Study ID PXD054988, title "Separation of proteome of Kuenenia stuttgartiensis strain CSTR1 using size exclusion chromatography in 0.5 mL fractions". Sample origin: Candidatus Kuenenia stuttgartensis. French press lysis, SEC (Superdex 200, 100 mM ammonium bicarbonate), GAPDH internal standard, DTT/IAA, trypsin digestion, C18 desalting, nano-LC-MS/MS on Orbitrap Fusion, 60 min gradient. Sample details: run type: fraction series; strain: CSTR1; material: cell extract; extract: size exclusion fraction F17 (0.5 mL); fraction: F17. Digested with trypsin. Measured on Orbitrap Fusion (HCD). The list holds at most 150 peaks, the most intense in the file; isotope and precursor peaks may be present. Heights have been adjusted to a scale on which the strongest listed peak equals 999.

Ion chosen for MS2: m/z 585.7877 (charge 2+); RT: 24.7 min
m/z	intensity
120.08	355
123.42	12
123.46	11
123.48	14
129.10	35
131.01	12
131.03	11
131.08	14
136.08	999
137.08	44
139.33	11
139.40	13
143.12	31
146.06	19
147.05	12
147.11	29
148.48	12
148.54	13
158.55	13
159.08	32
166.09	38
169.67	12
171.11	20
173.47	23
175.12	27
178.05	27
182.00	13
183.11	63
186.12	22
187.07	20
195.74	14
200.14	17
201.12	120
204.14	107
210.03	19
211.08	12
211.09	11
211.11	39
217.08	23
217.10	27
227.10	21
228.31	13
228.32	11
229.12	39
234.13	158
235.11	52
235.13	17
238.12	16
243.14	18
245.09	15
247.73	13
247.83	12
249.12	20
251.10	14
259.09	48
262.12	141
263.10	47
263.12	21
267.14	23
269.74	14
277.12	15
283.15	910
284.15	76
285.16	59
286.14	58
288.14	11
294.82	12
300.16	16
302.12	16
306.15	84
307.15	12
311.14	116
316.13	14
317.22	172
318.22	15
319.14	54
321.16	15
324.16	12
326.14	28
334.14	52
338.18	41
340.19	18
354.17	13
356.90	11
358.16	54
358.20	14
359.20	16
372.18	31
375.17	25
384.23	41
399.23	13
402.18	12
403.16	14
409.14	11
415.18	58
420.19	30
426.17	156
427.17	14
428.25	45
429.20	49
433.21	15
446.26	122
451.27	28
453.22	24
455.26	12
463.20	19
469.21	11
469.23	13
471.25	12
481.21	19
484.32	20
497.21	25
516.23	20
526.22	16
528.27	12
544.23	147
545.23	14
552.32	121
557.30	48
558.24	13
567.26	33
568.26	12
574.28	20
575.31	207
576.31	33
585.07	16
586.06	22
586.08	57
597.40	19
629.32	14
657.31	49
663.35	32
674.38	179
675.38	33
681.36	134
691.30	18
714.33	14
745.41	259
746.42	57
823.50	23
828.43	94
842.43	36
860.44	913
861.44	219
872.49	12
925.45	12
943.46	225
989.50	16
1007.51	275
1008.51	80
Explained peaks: 147.11 = y1 +K; 204.14 = y2 +G; 317.22 = y3 +L; 446.26 = y4 +E; 575.31 = y5 +E; 674.38 = y6 +V; 745.41 = y7 +A; 860.44 = y8 +D; 1007.51 = y9 +F; 311.14 = b2 +YF; 426.17 = b3 +D; 497.21 = b4 +A; 129.10 = y1-H2O; 186.12 = y2-H2O; 428.25 = y4-H2O; 557.30 = y5-H2O; 842.43 = y8-H2O; 989.50 = y9-H2O; 283.15 = a2; 469.21 = a4; 143.12 = internal AV-CO; 159.08 = internal DA-CO; 171.11 = internal AV; 187.07 = internal DA; 201.12 = internal VE-CO; 211.11 = internal VE-H2O; 229.12 = internal VE; 235.11 = internal FD-CO; 243.14 = internal EL; 259.09 = internal EE; 263.10 = internal FD; 286.14 = internal DAV; 300.16 = internal AVE; 334.14 = internal FDA; 354.17 = internal EEL-H2O; 358.16 = internal VEE; 372.18 = internal EEL; 415.18 = internal DAVE; 429.20 = internal AVEE; 433.21 = internal FDAV; 471.25 = internal VEEL; 120.08 = imm F; 136.08 = imm Y; 137.08 = imm Y isotope; 284.15 = a2 isotope; 318.22 = y3 isotope; 427.17 = b3 isotope; 576.31 = y5 isotope; 675.38 = y6 isotope; 746.42 = y7 isotope; 861.44 = y8 isotope; 1008.51 = y9 isotope
ID: YFDAVEELGK, 99%
Mods: none; Theoretical neutral mass: 1169.5605 Da; Precursor error: +0.3 ppm; Intensity explained: 69%; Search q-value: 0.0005; Precursor neutral mass: 1169.561 Da